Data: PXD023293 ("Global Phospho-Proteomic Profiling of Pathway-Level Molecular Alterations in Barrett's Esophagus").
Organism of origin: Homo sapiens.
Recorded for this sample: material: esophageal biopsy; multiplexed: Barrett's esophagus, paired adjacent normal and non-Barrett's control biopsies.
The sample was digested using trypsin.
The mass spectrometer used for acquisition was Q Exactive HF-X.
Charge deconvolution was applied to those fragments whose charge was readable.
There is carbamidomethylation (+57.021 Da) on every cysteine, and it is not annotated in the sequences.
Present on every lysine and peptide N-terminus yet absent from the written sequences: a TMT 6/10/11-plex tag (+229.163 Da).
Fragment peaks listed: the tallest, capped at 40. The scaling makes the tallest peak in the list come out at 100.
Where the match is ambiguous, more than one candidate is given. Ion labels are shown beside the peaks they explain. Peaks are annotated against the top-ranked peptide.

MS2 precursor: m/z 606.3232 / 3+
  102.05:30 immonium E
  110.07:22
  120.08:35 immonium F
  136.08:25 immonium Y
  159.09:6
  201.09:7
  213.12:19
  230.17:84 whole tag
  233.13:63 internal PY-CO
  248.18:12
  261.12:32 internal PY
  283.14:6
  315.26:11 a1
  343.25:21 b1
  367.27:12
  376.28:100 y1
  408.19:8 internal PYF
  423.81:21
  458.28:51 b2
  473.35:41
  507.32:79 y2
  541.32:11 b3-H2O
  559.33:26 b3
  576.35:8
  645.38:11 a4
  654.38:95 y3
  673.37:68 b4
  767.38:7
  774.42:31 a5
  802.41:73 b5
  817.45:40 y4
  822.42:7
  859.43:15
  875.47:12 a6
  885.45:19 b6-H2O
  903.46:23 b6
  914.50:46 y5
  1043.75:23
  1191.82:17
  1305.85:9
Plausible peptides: {"LDTNETPYFMK": 0.99}
Elemental formula: C77[13C]8H131N15[15N]2O24S
Calculated mass: 1815.9483 Da
Precursor error: -0.3 ppm
Share of listed intensity explained: 81%
Bonds covered: 10 of 10
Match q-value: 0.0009
Source protein: X-ray repair cross-complementing protein 5 (XRCC5, P13010)
Location: 624-634
Organism: Homo sapiens
Observed mass: 1815.948 Da